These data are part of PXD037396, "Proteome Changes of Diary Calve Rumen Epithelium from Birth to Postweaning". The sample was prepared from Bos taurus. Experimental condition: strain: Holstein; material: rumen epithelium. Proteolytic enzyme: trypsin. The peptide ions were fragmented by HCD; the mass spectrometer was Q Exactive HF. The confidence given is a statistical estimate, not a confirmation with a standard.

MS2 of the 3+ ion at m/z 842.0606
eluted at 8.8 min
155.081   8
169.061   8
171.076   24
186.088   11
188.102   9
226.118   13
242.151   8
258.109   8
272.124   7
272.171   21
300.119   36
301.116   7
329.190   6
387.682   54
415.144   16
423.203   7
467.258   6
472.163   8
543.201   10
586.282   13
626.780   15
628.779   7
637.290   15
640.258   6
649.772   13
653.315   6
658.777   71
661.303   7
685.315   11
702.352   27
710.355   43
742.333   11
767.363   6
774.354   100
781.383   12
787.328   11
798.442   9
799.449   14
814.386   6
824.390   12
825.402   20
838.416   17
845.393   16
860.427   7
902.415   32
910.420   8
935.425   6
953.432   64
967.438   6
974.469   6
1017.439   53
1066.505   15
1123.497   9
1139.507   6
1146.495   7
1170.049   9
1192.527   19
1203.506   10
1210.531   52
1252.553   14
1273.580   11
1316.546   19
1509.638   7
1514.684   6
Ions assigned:
y(7): 702.352
y(9) +GT: 860.427
y(10) +N: 974.469
y(13) +P[Oxidation]GE: 1273.580
y(13)++: 637.290
y(16) +P[Oxidation]GA: 1514.684
y(25)++: 1170.049
b(2) +GQ: 186.088
y(13)-NH3++: 628.779
b(2)-NH3: 169.061
Top hit: GQP[Oxidation]GAP[Oxidation]GVKGEP[Oxidation]GAP[Oxidation]GENGTP[Oxidation]GQTGAR
ID confidence: very weak, 35%
Alternatives: n/a
Precursor neutral mass: 2523.160 Da